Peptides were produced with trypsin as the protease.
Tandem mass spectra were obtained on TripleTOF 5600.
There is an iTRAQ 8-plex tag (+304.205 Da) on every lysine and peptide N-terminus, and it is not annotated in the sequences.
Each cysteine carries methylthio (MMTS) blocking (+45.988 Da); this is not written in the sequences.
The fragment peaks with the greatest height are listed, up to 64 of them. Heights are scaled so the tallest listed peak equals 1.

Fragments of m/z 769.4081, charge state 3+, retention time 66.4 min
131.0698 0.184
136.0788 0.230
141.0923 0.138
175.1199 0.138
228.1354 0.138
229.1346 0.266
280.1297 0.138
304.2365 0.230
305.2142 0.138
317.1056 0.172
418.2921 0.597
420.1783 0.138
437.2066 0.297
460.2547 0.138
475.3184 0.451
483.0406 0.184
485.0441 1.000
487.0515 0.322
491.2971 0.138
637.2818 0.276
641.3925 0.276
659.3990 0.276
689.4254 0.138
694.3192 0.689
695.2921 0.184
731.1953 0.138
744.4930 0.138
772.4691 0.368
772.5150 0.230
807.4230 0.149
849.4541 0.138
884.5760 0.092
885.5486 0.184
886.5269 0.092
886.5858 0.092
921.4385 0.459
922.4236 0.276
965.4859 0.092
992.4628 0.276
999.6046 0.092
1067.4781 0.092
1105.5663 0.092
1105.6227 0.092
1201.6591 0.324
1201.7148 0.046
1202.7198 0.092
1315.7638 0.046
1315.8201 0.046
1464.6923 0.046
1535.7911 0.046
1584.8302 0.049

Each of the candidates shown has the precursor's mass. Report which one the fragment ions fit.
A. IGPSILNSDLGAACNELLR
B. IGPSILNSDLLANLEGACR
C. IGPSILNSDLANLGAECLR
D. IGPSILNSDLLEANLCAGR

Best fit: C

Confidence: 98%
Assigned peaks:
* 175.1199 = y(1)
* 305.2142 = cleaved tag
* 418.2921 = b(1)
* 420.1783 = y(3)-NH3
* 437.2066 = y(3)
* 475.3184 = b(2)
* 637.2818 = y(5)
* 641.3925 = b(4)-H2O
* 659.3990 = b(4)
* 921.4385 = y(8)
* 992.4628 = y(9)
* 999.6046 = b(7)
* 1105.5663 = y(10)
* 1201.6591 = b(9)